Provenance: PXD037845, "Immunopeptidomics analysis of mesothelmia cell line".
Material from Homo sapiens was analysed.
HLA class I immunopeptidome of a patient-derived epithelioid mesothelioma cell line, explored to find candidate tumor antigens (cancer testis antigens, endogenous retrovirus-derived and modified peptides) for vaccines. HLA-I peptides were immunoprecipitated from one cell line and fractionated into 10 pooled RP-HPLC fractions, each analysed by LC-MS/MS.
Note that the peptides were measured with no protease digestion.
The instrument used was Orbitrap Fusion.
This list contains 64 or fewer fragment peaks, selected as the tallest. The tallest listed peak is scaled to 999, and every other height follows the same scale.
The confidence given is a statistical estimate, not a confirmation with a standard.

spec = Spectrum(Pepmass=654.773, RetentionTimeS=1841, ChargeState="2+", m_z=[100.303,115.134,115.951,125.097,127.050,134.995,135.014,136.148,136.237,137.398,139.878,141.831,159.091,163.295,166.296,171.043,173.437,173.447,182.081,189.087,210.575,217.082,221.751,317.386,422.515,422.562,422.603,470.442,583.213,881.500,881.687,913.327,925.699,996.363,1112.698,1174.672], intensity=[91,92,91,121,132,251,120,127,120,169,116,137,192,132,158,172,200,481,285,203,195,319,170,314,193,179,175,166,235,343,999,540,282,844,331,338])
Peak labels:
182.081,y1
189.087,a2
217.082,b2
583.213,b5
913.327,b8
996.363,b9-H2O
Candidate: SEDNHSENTLY (90%)
Modifications: none | Elemental formula: C53H77N15O24 | Explained intensity: 27% | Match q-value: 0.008